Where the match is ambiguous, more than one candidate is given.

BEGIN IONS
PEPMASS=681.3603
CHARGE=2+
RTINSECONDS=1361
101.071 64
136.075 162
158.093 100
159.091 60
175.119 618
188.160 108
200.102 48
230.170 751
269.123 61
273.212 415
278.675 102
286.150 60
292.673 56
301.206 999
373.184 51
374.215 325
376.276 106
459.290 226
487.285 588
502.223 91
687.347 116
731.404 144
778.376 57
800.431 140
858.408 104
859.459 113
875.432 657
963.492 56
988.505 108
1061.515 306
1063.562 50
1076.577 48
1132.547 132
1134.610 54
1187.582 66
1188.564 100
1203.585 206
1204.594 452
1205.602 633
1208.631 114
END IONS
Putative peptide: [+229.1629]-AWPFQEAQR
Assignment confidence: 99%
Elemental formula: C60[13C]4H93N16[15N]O16
Precursor error: -2.2 ppm
Cleavages seen: 7 of 8
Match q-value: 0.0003
Residues the ladder does not order: A7-Q8
Ion assignments: [(101.071, "imm Q"), (158.093, "y1-NH3"), (159.091, "imm W"), (175.119, "y1"), (200.102, "AQ internal"), (230.170, "tag ion"), (273.212, "a1"), (286.150, "y2-NH3"), (301.206, "b1"), (373.184, "PFQ internal"), (374.215, "y3"), (459.290, "a2"), (487.285, "b2"), (731.404, "b4"), (778.376, "y6"), (858.408, "y7-NH3"), (859.459, "b5"), (875.432, "y7"), (988.505, "b6"), (1061.515, "y8"), (1187.582, "b8")]

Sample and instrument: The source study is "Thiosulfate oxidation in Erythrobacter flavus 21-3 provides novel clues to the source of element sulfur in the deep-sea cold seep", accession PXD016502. Derived from Qipengyuania flava. Cells lysed in 8 M urea with sonication, reduced, alkylated and digested with trypsin; TMT labelled; high-pH reversed-phase fractionation into 18 fractions; nanoLC-MS/MS on a Q Exactive Plus with an EASY-nLC 1000. Sample conditions: strain: 21-3; genome: CP032228; material: cells; genotype: wild type; medium: 2216E marine broth in artificial seawater. The peptides result from digestion with trypsin. Precursors were fragmented using HCD; instrument: Q Exactive Plus.